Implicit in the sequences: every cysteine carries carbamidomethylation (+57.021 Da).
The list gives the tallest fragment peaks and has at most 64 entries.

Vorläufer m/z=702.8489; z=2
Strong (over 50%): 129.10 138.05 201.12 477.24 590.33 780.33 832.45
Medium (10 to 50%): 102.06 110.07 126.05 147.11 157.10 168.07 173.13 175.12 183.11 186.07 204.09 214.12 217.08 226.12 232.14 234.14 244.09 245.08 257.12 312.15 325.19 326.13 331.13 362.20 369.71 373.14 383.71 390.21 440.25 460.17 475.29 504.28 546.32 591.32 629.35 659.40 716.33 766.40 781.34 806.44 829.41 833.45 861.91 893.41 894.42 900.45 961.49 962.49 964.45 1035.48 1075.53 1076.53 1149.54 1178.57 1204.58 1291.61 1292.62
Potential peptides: {"GVVNAALGQEM[Oxidation]GSR": "85%", "EALEM[Oxidation]NEQRLR": "10%"}
PTMs: oxidation on M11 | Cleavages seen: 7 of 13 | Residues the ladder does not order: G1-V2, G8-S13
Peak annotations (top candidate): {"y1": 175.12, "y7": 780.33, "y8": 893.41, "y9": 964.45, "y10": 1035.48, "y11": 1149.54, "b2": 157.10, "y2-H2O": 244.09, "a2": 129.10, "y7 isotope": 781.34, "y8 isotope": 894.42}

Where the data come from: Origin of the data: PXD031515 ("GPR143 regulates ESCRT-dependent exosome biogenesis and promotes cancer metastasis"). This sample is of Homo sapiens origin. Spectrometer: Q Exactive. The fragment scans are low resolution (about ±0.5 m/z).